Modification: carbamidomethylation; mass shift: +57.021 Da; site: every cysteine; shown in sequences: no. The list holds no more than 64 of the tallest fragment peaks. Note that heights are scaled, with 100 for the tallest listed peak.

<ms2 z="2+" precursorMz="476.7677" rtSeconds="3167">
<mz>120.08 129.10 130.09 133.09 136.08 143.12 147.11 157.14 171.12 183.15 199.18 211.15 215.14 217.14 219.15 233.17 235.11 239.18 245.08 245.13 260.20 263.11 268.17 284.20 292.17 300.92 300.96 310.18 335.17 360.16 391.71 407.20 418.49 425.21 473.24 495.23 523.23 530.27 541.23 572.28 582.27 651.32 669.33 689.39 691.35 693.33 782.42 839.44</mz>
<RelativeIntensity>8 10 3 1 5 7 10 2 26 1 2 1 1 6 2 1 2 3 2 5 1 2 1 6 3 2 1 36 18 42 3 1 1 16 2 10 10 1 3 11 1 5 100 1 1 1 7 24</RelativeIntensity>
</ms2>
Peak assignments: 147.11 (y1 +K), 310.18 (y2 +Y), 425.21 (y3 +D), 572.28 (y4 +F), 669.33 (y5 +P), 335.17 (y5^2+), 782.42 (y6 +L), 391.71 (y6^2+), 839.44 (y7 +G), 171.12 (b2 +LG), 284.20 (b3 +L), 129.10 (y1-H2O), 130.09 (y1-NH3), 292.17 (y2-H2O), 407.20 (y3-H2O), 651.32 (y5-H2O), 143.12 (a2), 183.15 (LP-CO internal), 211.15 (LP internal), 217.14 (PF-CO internal), 235.11 (FD-CO internal), 245.13 (PF internal), 263.11 (FD internal), 268.17 (GLP internal), 360.16 (PFD internal), 523.23 (PFDY internal), 120.08 (immonium F), 136.08 (immonium Y)
Interpretation: LGLPFDYK
Est. probability: 99%
Other possibilities: -
Modified residues: none
Calculated monoisotopic mass: 951.5066 Da
Intensity explained: 90%
Protein match: HAD family phosphatase (RAK27_16300, A0AAW9K307)
Protein positions: 33-40
Order not fixed by the main ion series: none

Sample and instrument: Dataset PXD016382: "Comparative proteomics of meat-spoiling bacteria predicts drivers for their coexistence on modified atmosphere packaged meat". Sample details: material: bacterial cells; medium: meat simulation medium; time: exponential growth phase. Protease used: trypsin. Instrument = Q Exactive HF-X; fragmentation = HCD.